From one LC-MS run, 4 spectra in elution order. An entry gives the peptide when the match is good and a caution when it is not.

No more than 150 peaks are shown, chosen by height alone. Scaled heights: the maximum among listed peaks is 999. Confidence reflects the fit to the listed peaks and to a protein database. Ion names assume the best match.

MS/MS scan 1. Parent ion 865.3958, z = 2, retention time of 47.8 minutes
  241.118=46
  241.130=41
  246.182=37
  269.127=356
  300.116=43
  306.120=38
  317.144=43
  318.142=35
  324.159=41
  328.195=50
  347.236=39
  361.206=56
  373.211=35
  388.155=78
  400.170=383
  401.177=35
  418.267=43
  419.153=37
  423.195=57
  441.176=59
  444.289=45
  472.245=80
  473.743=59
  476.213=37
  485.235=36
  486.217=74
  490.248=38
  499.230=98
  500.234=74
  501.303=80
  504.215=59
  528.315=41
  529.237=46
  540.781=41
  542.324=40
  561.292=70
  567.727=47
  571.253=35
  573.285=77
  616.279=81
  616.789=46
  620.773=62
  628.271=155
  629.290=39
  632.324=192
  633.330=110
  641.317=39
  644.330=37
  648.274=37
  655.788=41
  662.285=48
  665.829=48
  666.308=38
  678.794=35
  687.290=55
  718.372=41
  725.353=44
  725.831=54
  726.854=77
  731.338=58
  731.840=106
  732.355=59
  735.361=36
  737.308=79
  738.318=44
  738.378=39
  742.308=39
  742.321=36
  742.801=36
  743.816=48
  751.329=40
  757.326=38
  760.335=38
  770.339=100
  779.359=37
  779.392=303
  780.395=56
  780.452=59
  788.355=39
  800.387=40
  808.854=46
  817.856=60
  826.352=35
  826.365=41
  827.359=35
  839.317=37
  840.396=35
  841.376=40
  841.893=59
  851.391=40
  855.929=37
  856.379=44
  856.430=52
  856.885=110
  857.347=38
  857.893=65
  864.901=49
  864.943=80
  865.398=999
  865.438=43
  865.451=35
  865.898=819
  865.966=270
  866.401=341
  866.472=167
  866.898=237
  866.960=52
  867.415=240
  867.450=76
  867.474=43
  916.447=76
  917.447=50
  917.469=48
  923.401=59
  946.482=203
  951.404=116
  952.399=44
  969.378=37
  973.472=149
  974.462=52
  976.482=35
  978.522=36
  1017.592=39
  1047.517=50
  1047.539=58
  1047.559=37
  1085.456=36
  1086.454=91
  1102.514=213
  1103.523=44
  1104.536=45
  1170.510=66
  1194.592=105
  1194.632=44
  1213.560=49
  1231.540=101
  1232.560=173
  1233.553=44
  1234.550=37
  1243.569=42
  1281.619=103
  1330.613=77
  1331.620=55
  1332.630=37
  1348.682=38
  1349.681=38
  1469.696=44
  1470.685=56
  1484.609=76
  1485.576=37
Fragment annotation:
- 246.182: y2
- 361.206: y3
- 490.248: y4
- 561.292: y5
- 632.324: y6
- 779.392: y7
- 916.447: y8
- 973.472: y9
- 1102.514: y10
- 1231.540: y11
- 616.279: y11(2+)
- 1330.613: y12
- 665.829: y12(2+)
- 731.338: y13(2+)
- 269.127: b3
- 400.170: b4
- 499.230: b5
- 628.271: b6
- 757.326: b7
- 951.404: b9
- 620.773: b12(2+)
- 1484.609: b14
- 742.801: b14(2+)
- 472.245: y4-H2O
- 1213.560: y11-H2O
- 241.130: a3
- 923.401: a9
- 856.379: precursor-H2O(2+)
- 856.885: precursor-NH3(2+)
- 865.398: precursor(2+)
- 401.177: b4 13C
- 633.330: y6 13C
- 780.395: y7 13C
- 865.898: precursor(2+) 13C
- 866.401: precursor(2+) 13C2
- 866.898: precursor(2+) 13C3
- 917.447: y8 13C
- 952.399: b9 13C
- 1103.523: y10 13C
- 1331.620: y12 13C
- 1332.630: y12 13C2
Peptide: (+26.02)-GNAMVEEGHFAAEDVK [probable, 90%]

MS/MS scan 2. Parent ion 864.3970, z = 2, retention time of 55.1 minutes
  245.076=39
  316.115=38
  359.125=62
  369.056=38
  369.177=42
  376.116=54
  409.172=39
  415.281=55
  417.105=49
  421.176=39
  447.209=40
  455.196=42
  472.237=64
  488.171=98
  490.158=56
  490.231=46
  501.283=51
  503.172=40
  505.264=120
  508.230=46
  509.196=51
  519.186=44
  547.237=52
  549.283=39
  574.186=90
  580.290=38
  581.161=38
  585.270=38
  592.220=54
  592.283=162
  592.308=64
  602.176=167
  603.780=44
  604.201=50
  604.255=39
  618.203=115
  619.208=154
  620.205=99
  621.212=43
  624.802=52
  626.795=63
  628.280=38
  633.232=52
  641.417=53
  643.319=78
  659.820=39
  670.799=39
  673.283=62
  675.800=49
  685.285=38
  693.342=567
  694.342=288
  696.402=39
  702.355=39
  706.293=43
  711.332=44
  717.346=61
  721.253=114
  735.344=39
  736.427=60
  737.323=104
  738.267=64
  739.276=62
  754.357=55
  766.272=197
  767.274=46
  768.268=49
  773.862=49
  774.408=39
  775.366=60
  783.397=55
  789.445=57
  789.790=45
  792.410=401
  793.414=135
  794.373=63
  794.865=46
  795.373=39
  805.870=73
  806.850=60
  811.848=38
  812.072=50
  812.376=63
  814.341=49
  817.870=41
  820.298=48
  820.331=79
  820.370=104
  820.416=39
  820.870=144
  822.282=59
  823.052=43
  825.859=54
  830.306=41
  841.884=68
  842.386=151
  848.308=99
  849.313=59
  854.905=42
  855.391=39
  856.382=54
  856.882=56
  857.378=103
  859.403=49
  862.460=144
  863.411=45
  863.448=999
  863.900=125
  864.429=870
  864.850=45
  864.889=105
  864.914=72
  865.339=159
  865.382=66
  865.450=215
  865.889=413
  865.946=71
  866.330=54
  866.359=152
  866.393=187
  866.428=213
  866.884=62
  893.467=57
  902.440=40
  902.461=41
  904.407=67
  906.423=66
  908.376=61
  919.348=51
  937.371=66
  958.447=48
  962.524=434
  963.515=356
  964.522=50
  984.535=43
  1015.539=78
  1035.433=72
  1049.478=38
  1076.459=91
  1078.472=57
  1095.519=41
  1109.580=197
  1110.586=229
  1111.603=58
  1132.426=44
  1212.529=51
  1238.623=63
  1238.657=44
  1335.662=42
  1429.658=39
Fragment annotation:
- 505.264: y5
- 592.283: y6
- 693.342: y7
- 792.410: y8
- 962.524: y10
- 1109.580: y11
- 1238.623: y12
- 376.116: b3
- 490.158: b4
- 619.208: b5
- 766.272: b6
- 1035.433: b9
- 774.408: y8-H2O
- 1335.662: y13-NH3
- 602.176: b5-NH3
- 848.308: b7-NH3
- 919.348: b8-NH3
- 855.391: precursor-H2O(2+)
- 490.231: int(NEFV)
- 694.342: y7 13C
- 767.274: b6 13C
- 793.414: y8 13C
- 849.313: b7-NH3 13C
- 1110.586: y11 13C
Peptide: MDENEFVAVTSTN(+0.98)AAK [probable, 90%]

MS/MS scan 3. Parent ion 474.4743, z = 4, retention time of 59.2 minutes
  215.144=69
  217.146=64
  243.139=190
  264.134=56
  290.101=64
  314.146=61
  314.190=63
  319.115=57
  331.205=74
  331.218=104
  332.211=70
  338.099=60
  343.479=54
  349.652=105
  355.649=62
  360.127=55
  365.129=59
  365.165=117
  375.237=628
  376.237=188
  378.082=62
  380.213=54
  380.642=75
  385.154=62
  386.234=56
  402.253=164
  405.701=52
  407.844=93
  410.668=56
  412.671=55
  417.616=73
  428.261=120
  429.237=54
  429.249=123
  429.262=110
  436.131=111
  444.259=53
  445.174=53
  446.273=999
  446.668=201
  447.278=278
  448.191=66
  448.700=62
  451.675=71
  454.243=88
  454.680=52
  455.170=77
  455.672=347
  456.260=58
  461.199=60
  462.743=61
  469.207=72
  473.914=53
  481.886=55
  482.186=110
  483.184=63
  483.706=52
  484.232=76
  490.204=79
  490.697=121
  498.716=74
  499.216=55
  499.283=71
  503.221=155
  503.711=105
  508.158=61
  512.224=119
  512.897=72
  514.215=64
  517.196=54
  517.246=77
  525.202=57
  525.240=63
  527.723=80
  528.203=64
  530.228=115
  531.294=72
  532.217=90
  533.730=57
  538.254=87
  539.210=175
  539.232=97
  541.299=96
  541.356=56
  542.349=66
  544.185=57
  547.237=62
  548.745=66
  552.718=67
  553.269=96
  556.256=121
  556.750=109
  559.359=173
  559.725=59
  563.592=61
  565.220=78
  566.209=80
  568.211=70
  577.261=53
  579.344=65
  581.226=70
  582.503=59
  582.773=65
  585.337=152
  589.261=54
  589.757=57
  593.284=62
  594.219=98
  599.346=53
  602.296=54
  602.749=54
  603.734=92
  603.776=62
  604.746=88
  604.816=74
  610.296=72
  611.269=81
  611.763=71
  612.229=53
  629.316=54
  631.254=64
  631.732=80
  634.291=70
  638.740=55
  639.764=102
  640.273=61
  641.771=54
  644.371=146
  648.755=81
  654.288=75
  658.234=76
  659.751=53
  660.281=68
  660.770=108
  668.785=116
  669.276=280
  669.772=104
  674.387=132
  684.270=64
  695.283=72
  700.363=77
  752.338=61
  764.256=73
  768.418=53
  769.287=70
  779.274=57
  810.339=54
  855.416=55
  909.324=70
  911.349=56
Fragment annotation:
- 375.237: y3
- 446.273: y4
- 559.359: y5
- 674.387: y6
- 909.324: b7
- 455.170: b7(2+)
- 547.237: b9(2+)
- 611.269: b10(2+)
- 668.785: b11(2+)
- 428.261: y4-H2O
- 429.249: y4-NH3
- 541.356: y5-H2O
- 602.749: b10-NH3(2+)
- 376.237: y3 13C
- 447.278: y4 13C
Peptide: LEVERDNLAQDLATVR + an iron(III) ion in place of three protons (+52.911 Da) (site open) [uncertain, 40%]; else none of these [uncertain, 60%]

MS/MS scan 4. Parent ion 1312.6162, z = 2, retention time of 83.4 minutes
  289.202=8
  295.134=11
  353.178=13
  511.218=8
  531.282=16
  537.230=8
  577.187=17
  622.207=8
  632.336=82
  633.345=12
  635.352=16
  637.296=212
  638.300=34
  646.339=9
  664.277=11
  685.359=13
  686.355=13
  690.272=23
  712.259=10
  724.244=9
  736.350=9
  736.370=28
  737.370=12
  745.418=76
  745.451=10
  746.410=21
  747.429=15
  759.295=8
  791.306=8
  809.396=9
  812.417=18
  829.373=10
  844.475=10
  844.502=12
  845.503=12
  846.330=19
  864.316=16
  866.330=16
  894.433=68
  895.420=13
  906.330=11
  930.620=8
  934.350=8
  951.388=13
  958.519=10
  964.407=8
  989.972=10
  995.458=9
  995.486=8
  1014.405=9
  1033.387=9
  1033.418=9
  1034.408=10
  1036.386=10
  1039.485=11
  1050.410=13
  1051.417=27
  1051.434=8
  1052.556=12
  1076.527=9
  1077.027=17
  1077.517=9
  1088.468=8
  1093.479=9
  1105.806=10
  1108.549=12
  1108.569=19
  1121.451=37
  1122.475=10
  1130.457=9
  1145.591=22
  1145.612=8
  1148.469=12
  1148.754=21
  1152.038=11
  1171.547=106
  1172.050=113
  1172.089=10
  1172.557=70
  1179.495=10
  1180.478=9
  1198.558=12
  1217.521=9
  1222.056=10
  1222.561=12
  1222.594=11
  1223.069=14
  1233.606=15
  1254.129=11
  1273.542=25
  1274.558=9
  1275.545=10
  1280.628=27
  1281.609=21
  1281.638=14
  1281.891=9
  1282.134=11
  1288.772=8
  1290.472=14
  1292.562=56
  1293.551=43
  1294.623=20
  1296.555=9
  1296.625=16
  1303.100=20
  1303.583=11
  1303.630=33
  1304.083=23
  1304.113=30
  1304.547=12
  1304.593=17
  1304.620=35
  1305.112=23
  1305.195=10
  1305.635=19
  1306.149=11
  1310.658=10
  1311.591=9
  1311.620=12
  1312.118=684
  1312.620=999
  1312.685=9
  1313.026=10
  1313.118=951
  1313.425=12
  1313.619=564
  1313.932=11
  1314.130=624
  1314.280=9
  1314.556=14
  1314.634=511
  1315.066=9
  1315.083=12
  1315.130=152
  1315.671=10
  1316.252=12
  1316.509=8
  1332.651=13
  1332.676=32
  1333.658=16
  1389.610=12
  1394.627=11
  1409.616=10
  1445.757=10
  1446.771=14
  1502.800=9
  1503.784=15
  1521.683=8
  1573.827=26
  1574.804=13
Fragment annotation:
- 531.282: y4
- 632.336: y5
- 745.418: y6
- 844.502: y7
- 958.519: y8
- 1332.676: y12
- 1445.757: y13
- 1502.800: y14
- 1573.827: y15
- 1076.527: y20(2+)
- 1198.558: y22(2+)
- 690.272: b6
- 864.316: b7
- 1050.410: b9
- 1121.451: b10
- 1315.671: y12-NH3
- 1033.387: b9-NH3
- 1273.542: b12-H2O
- 1303.100: precursor-H2O(2+)
- 1303.630: precursor-NH3(2+)
- 1312.118: precursor(2+)
- 845.503: y7 13C
- 1051.417: b9 13C
- 1077.027: y20(2+) 13C
- 1312.620: precursor(2+) 13C
- 1313.118: precursor(2+) 13C2
- 1313.619: precursor(2+) 13C3
- 1446.771: y13 13C
Peptide: LNEDM(+15.99)AC(+71.04)SVAGITSDANVLTNELR picked at isotope +1 [uncertain, 60%]; else LN(+0.98)EDM(+15.99)AC(+71.04)SVAGITSDANVLTNELR [outside chance, 20%]; else none of these [outside chance, 20%]

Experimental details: This one is from Homo sapiens. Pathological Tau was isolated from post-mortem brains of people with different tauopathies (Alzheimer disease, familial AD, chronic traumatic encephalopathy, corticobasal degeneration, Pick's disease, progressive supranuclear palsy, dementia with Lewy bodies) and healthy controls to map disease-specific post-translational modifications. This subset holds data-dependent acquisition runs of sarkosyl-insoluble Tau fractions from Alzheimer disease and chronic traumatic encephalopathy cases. Sample details: material: cerebral cortex; clinical group: Alzheimer disease; extract: sarkosyl-insoluble fraction. Proteins were proteolysed with trypsin. The instrument in this experiment was timsTOF Pro.